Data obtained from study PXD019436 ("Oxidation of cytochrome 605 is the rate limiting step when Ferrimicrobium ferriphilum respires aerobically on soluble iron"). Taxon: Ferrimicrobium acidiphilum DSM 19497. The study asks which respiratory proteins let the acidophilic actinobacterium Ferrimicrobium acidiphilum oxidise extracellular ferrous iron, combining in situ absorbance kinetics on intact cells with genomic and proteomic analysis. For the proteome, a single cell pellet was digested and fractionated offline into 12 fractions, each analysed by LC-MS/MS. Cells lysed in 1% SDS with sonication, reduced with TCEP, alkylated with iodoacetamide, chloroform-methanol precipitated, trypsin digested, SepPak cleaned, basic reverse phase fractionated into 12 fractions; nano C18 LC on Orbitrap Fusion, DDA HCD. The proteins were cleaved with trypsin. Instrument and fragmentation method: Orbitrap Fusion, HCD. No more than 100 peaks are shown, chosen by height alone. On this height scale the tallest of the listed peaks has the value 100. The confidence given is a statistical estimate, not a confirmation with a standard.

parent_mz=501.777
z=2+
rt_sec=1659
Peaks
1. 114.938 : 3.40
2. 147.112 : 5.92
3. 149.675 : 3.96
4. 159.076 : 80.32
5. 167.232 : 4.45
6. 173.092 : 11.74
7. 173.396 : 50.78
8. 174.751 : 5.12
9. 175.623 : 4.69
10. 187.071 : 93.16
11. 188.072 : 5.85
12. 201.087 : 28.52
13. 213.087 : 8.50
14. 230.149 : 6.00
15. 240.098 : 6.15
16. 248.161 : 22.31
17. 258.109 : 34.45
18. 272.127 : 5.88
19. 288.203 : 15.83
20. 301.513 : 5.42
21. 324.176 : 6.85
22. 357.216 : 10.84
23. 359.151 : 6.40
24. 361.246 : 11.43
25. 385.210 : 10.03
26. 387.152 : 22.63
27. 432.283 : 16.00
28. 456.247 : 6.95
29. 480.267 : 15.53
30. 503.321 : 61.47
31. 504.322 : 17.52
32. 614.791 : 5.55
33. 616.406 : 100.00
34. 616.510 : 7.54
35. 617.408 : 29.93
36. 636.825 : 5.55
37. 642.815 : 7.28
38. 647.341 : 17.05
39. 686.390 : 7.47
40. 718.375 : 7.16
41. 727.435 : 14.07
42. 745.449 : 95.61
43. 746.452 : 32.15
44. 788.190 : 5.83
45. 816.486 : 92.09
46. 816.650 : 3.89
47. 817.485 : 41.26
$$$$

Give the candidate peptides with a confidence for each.
DAAEIAAITK
Match probability: 99%

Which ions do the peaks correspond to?
y6 = 616.41, y7 = 745.45, b2 = 187.07, y8 = 816.49, a2 = 159.08, y8+i = 817.49, b3 = 258.11, y7+i = 746.45, y6+i = 617.41, AE internal = 201.09, b4 = 387.15, y2 = 248.16, y4 = 432.28, y7-H2O = 727.44, AE-CO internal = 173.09, y3 = 361.25, AAIT internal = 357.22, AAEI internal = 385.21, b3-H2O = 240.10, y2-H2O = 230.15, y1 = 147.11, AAE internal = 272.13, b2+i = 188.07

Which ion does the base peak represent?
The signal at m/z 616.406 is annotated y6: the last 6 residues (IAAITK), charge 1+.